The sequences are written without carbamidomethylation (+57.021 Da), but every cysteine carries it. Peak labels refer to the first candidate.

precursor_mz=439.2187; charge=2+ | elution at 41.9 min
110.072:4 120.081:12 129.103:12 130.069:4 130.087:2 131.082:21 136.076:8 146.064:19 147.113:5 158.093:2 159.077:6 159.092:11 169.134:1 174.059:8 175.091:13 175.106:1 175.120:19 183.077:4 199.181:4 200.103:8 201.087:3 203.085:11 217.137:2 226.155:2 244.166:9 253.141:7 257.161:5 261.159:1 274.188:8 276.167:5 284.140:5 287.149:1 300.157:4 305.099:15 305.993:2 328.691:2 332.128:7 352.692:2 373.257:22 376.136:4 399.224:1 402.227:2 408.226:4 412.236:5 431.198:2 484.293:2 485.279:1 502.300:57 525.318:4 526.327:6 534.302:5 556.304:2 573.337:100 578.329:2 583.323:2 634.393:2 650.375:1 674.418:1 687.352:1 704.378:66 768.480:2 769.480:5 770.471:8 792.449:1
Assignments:
ion	m/z
y1	175.120
y2	274.188
y3	373.257
y4	502.300
y5	573.337
y6	704.378
y6²⁺	352.692
b1	174.059
b2	305.099
b3	376.136
y1-NH3	158.093
y2-NH3	257.161
y4-H2O	484.293
y6-NH3	687.352
a1	146.064
int. MA-CO	175.091
int. AE-H2O	183.077
int. AE	201.087
int. MA	203.085
int. AEV	300.157
int. MAE	332.128
int. AEVV	399.224
int. MAEV	431.198
Proposed peptides:
  [+42.0106]-MMAEVVR, probability 0.99
Intensity explained: 66%; Bond coverage: 6 of 6; Neutral mass: 876.423 Da; Order not shown by the fragments: none

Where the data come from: Sample: Homo sapiens. Peptides were produced with trypsin as the protease. Precursors were fragmented using HCD.